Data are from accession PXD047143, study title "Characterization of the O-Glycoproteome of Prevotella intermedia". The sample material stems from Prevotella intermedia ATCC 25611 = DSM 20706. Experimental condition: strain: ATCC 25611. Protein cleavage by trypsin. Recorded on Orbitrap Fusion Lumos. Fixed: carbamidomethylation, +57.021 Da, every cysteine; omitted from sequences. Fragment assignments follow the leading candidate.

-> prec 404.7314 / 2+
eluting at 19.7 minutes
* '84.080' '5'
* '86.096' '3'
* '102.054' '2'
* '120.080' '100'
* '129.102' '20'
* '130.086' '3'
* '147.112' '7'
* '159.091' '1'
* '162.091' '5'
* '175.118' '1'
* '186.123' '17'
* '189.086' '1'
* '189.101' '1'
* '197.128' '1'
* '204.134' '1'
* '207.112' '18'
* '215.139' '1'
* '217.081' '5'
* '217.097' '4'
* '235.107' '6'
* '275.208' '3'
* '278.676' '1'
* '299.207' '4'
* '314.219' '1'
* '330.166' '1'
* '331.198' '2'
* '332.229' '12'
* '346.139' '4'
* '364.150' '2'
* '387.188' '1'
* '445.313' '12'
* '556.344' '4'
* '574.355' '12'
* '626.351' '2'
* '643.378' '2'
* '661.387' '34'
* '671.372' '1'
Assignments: y1 147.112 | y2 275.208 | y3 332.229 | y4 445.313 | y5 574.355 | y6 661.387 | y6^2+ 331.198 | b2 235.107 | b3 364.150 | y1-18 129.102 | y1-17 130.086 | y3-18 314.219 | y5-18 556.344 | y5-18^2+ 278.676 | y6-18 643.378 | b2-18 217.097 | b3-18 346.139 | a2 207.112 | internal GK 186.123 | internal SE-28 189.086 | internal SE 217.081 | internal IGK 299.207 | internal SEI 330.166 | internal SEIG 387.188 | immonium K-17 84.080 | immonium L/I 86.096 | immonium E 102.054 | immonium F 120.080
Top hit: FSEIGKK 99%
Modified residues: none | Precursor mass error: -1.0 ppm | Explained intensity: 95% | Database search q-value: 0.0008 | Stretches of unproven order: none